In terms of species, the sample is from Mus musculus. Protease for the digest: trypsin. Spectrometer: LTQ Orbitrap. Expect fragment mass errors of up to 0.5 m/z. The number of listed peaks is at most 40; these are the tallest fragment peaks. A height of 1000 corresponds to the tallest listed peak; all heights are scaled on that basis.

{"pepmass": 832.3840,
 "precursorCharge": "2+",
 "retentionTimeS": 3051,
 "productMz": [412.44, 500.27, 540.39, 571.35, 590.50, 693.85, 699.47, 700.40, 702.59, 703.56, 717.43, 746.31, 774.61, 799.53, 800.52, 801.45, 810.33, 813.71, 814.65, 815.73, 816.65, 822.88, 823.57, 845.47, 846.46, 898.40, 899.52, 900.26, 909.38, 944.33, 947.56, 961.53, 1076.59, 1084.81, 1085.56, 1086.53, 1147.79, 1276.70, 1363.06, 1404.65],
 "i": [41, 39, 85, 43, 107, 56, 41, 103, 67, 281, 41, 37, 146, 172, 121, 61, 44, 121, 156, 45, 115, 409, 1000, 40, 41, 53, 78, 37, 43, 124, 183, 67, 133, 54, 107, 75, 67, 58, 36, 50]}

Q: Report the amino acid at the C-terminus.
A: K, lysine.

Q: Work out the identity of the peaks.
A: {"y4": 412.44, "y5 +Q": 540.39, "y6 +Y": 703.56, "y7 +I": 816.65, "y8 +M": 947.56, "y9 +E": 1076.59, "y10 +A": 1147.79, "y11 +E": 1276.70, "y12 +Q": 1404.65, "b6": 717.43, "b8 +MI": 961.53, "y7-NH3": 799.53, "b4-NH3": 500.27, "b5-NH3": 571.35, "b6-H2O": 699.47, "b6-NH3": 700.40, "p-H2O++": 823.57}

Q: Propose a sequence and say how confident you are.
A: {"QMQEAEMIYQAGMK[+6.0201]": "almost certain"}

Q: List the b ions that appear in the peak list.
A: b6 and b8.